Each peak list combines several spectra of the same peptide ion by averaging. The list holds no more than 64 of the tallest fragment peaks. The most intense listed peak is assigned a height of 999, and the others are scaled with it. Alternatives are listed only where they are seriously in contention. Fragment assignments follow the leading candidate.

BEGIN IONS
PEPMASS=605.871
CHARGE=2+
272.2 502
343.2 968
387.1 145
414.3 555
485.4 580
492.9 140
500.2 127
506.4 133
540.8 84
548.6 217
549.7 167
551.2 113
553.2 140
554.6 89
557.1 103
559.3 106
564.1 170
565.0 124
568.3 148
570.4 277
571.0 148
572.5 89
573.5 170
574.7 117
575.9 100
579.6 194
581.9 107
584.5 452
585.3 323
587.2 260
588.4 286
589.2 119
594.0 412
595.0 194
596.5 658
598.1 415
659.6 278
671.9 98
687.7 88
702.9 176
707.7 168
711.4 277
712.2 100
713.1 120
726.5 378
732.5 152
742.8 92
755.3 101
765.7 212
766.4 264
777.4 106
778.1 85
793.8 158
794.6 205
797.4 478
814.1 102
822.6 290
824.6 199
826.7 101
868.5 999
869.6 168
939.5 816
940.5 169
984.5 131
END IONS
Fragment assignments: 272.2 y2; 343.2 y3; 414.3 y4; 485.4 y5; 598.1 y6; 711.4 y7; 824.6 y8; 984.5 y9; 492.9 y9²⁺; 387.1 b3; 500.2 b4; 726.5 b6; 797.4 b7; 868.5 b8; 939.5 b9; 596.5 parent-H2O²⁺; 869.6 b8 13C; 940.5 b9 13C
Interpretation: LLC[+57.0215]LLIAAAPR (confident, 99%)
Molecular formula: C55H99N15O13S; Bond coverage: 8 of 10; Organism: Schizosaccharomyces pombe; Stretches of unproven order: P10-R11

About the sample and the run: The sample was prepared from Schizosaccharomyces pombe. Fragmented by CID. MS2 resolution: low (0.5 m/z tolerance).